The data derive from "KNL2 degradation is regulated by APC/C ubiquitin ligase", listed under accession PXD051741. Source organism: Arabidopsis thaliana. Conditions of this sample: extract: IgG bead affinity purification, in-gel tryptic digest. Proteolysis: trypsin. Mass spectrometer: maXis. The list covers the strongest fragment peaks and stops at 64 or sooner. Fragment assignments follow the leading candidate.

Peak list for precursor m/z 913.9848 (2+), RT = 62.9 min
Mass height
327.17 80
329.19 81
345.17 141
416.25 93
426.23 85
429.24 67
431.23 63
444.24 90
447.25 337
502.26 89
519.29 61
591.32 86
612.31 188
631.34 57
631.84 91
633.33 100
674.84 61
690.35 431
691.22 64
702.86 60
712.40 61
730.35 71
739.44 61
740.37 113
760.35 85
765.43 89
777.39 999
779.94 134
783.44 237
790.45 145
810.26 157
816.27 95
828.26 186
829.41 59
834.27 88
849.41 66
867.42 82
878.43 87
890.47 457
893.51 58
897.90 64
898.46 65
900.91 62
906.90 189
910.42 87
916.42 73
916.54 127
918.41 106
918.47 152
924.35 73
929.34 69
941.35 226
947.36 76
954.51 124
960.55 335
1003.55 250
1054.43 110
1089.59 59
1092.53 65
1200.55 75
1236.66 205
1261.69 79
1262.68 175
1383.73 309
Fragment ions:
y9 960.55
y10 1089.59
y11 1236.66
y12 1383.73
b4 345.17
b5 444.24
b6 591.32
b8 867.42
b4-H2O 327.17
b5-H2O 426.23
b8-H2O 849.41
a5 416.25
ID: VSSAVFFEPANLVGYVK
Confidence: 90%
Modified residues: none | Chemical formula: C87H131N19O24 | Precursor mass error: -3.5 ppm | Cleavages seen: 5 of 16 | Precursor neutral mass: 1825.955 Da